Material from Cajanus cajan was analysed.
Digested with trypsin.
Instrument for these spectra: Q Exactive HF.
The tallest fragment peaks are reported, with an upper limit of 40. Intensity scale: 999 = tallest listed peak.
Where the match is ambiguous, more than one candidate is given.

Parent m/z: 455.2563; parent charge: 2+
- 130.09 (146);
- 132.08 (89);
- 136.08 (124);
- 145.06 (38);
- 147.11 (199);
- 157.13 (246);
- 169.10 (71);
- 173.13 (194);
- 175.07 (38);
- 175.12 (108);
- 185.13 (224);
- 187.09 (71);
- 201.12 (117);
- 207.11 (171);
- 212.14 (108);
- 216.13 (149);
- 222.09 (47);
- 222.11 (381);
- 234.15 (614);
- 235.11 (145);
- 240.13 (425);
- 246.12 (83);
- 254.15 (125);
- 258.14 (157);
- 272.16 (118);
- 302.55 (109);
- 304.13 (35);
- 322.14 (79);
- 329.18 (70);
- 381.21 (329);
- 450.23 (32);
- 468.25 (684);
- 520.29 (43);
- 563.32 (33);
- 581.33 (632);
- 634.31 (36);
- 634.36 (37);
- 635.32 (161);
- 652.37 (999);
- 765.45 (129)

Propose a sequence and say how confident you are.
GSLAISFSK
How sure: 0.99

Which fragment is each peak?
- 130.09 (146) y(1)-NH3;
- 132.08 (89) none;
- 136.08 (124) none;
- 145.06 (38) b(2);
- 147.11 (199) y(1);
- 157.13 (246) int. LA-CO;
- 169.10 (71) none;
- 173.13 (194) int. SL-CO;
- 175.07 (38) none;
- 175.12 (108) none;
- 185.13 (224) int. LA;
- 187.09 (71) none;
- 201.12 (117) int. SL;
- 207.11 (171) int. SF-CO;
- 212.14 (108) none;
- 216.13 (149) y(2)-H2O;
- 222.09 (47) none;
- 222.11 (381) none;
- 234.15 (614) y(2);
- 235.11 (145) int. SF;
- 240.13 (425) b(3)-H2O;
- 246.12 (83) none;
- 254.15 (125) int. SLA-H2O;
- 258.14 (157) b(3);
- 272.16 (118) int. SLA;
- 302.55 (109) none;
- 304.13 (35) int. SFS-H2O;
- 322.14 (79) int. SFS;
- 329.18 (70) b(4);
- 381.21 (329) y(3);
- 450.23 (32) y(4)-H2O;
- 468.25 (684) y(4);
- 520.29 (43) none;
- 563.32 (33) y(5)-H2O;
- 581.33 (632) y(5);
- 634.31 (36) none;
- 634.36 (37) y(6)-H2O;
- 635.32 (161) none;
- 652.37 (999) y(6);
- 765.45 (129) y(7)

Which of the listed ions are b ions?
b2, b3 and b4.

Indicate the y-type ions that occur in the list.
y1, y2, y3, y4, y5, y6 and y7.